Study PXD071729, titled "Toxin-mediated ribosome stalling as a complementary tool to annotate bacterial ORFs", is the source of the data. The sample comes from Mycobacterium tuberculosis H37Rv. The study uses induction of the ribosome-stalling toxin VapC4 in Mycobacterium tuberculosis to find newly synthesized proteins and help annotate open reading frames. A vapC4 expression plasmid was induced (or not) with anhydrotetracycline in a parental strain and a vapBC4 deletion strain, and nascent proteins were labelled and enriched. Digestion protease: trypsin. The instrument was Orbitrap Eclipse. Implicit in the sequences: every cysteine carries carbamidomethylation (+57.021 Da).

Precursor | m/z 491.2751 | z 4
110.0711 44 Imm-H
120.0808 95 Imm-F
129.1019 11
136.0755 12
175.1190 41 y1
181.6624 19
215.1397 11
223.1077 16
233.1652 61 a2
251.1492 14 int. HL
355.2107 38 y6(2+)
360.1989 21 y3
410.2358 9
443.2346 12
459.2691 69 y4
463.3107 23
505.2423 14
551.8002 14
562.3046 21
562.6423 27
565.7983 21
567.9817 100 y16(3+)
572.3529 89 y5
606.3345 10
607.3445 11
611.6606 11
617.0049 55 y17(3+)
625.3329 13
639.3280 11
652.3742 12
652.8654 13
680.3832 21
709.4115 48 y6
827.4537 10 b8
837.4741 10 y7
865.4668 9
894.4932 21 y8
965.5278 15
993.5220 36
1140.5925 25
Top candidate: LFGGQRPALQGQHLVANR
Certainty: almost certain, 99%
Modifications: none | Molecular formula: C86H140N30O23 | Theoretical neutral mass: 1961.0708 Da | Mass error: +0.3 ppm | Intensity explained: 64% | Bond coverage: 10 of 17 | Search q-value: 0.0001 | Source protein: ESX-1 secretion system protein EccE1 (eccE1, P9WJE9) | Protein positions: 315-332 | Organism: Mycobacterium tuberculosis | Neutral mass: 1961.071 Da | Stretches of unproven order: G3-A8, L9-Q10, A16-N17